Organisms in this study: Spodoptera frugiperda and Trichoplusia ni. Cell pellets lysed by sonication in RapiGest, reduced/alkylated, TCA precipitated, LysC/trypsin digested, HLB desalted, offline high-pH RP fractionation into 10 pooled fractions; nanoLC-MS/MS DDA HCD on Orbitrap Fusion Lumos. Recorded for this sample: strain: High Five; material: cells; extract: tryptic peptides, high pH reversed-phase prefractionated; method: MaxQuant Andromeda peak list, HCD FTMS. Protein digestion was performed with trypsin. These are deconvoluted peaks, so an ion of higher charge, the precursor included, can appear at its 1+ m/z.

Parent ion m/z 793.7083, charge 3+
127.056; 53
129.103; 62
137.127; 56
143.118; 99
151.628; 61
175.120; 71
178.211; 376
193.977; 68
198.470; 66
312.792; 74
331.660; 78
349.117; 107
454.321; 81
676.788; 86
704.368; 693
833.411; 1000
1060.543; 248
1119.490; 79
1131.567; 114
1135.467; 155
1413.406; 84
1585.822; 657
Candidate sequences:
#1 SNM[Oxidation]VEGEKDEIANIESQTVNR (90%)
Mods: oxidation on M3
Formula: C95H159N29O40S
Calculated monoisotopic mass: 2378.1020 Da
Error: +0.5 ppm
Share of listed intensity explained: 55%
Bonds covered: 7 of 20
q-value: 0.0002
Residues whose order the peaks leave open: S1-M3, V4-E10, N13-I14, S16-N20
Ions assigned:
y1 175.120
b3 349.117
y6 704.368
y7 833.411
y9 1060.543
y10 1131.567
b10 1135.467